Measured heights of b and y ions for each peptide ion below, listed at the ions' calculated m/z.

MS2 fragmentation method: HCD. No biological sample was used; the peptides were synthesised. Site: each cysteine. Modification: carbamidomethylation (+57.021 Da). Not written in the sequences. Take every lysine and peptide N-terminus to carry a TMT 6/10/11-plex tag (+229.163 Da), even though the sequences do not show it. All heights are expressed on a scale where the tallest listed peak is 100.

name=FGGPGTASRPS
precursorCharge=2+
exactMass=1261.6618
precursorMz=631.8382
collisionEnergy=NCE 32
203.103: 33.0 y2
359.204: 2.0 y3
377.239: 21.0 b1
434.260: 11.0 b2
446.236: 3.0 y4
491.282: 18.0 b3
530.790: 100.0 b9(2+)
579.317: 14.0 b10(2+)
588.334: 44.0 b4
618.321: 3.0 y6
645.356: 9.0 b5
675.342: 2.0 y7
746.403: 18.0 b6
772.395: 14.0 y8
817.441: 19.0 b7
829.416: 13.0 y9
886.438: 51.0 y10
904.473: 12.0 b8
END

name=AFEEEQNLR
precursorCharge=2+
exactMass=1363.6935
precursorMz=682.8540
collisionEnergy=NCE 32
175.119: 100.0 y1
301.207: 57.1 b1
448.276: 28.6 b2
530.305: 42.8 y4
577.318: 57.1 b3
659.347: 42.8 y5
706.361: 71.4 b4
788.390: 28.6 y6
835.404: 71.4 b5
917.432: 28.6 y7
963.462: 42.8 b6
1064.501: 57.1 y8
1077.505: 57.1 b7
1190.589: 28.6 b8
END

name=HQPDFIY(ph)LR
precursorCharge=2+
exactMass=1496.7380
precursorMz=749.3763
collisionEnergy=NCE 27
175.119: 32.0 y1
288.203: 5.0 y2
367.229: 55.0 b1
427.722: 2.0 b5(2+)
484.264: 4.0 b6(2+)
495.288: 100.0 b2
531.233: 7.0 y3
592.340: 2.0 b3
605.778: 12.0 b7(2+)
644.317: 4.0 y4
662.320: 3.0 b8(2+)
707.367: 54.0 b4
791.385: 60.0 y5
854.436: 3.0 b5
967.520: 7.0 b6
1003.465: 62.0 y7
1131.523: 3.0 y8
1210.550: 4.0 b7
1323.634: 11.0 b8
END

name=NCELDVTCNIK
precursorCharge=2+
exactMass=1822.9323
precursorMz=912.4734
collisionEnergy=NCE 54
344.213: 100.0 b1
376.276: 34.0 y1
489.360: 7.0 y2
504.244: 47.0 b2
603.403: 2.0 y3
633.286: 39.0 b3
746.370: 9.0 b4
861.397: 36.0 b5
960.466: 1.0 b6
END